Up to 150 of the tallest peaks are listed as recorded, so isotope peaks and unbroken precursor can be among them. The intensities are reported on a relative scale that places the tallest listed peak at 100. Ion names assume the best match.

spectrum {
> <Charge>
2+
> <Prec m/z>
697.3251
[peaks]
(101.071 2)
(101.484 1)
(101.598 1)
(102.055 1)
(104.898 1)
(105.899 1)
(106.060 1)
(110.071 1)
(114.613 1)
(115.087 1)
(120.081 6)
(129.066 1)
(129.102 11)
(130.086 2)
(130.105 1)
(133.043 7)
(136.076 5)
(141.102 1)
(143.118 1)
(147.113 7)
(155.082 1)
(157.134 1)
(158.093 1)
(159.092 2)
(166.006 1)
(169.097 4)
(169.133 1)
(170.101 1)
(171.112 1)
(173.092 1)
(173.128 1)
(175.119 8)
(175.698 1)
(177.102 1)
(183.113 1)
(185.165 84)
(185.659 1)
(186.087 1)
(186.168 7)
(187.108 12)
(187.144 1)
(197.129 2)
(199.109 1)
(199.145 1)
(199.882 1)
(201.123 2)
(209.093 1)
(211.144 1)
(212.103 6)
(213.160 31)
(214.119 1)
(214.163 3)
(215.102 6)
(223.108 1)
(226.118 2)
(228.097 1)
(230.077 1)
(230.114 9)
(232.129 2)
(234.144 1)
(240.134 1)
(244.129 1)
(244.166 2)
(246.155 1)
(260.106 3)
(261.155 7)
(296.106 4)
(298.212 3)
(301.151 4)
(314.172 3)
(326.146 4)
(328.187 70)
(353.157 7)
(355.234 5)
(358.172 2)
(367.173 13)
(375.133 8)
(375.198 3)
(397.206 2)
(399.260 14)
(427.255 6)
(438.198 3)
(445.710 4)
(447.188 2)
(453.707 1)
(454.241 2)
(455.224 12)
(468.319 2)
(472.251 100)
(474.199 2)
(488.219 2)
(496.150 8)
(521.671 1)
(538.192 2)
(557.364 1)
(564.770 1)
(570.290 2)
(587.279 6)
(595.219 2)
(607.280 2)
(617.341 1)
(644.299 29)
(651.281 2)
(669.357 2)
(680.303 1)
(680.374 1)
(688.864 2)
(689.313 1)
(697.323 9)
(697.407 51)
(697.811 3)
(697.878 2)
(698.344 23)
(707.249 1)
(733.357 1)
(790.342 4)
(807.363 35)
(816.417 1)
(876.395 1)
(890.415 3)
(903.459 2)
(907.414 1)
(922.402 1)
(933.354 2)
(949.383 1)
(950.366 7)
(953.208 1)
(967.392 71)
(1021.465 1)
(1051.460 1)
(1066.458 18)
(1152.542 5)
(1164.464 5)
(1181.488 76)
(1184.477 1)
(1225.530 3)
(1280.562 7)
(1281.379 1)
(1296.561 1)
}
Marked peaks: y1 = 147.11, y2 = 261.16, y3 = 375.20, y4 = 472.25, y6 = 644.30, y8 = 967.39, y9 = 1066.46, y10 = 1181.49, y11 = 1280.56, b2 = 213.16, b3 = 328.19, b4 = 427.26, b7 = 807.36, b8 = 922.40, y1-H2O = 129.10, y1-NH3 = 130.09, y2-NH3 = 244.13, y3-NH3 = 358.17, y4-H2O = 454.24, y4-NH3 = 455.22, y7-NH3 = 790.34, y8-H2O = 949.38, y8-NH3 = 950.37, y10-NH3 = 1164.46, a2 = 185.17, a4 = 399.26, precursor 2+ = 697.32, int(VD-CO) = 187.11, int(PN) = 212.10, int(VD) = 215.10, int(VC[+57.0215]) = 260.11, int(VDV) = 314.17, int(PNN) = 326.15, int(DVC[+57.0215]) = 375.13, int(VDVC[+57.0215]) = 474.20, int(C[+57.0215]YGD) = 496.15, int(DVC[+57.0215]Y) = 538.19, imm. C(cam) = 133.04, imm. Y = 136.08, y1-H2O isotope = 130.11, a2 isotope = 186.17, b2 isotope = 214.16
Candidates, best first:
* LVDVC[+57.0215]YGDPNNK	very strong
Molecular formula: C59H92N16O21S | Share of listed intensity explained: 73% | Bonds covered: 10 of 11 | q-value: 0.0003 | Measured neutral mass: 1392.636 Da | Stretches of unproven order: C5-Y6

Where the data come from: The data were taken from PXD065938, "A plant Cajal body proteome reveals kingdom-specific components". Organism of origin: Nicotiana benthamiana. Recorded for this sample: material: leaf nuclear fractions and isolated Cajal bodies; extract: fluorescence-activated sorted nuclei and particles, crosslink reversed; method: label-free, Orbitrap Exploris 480, top20 HCD; pooled peak list. enzyme=trypsin. Multiply charged fragments may be listed at their singly charged m/z, since the data were charge-deconvoluted.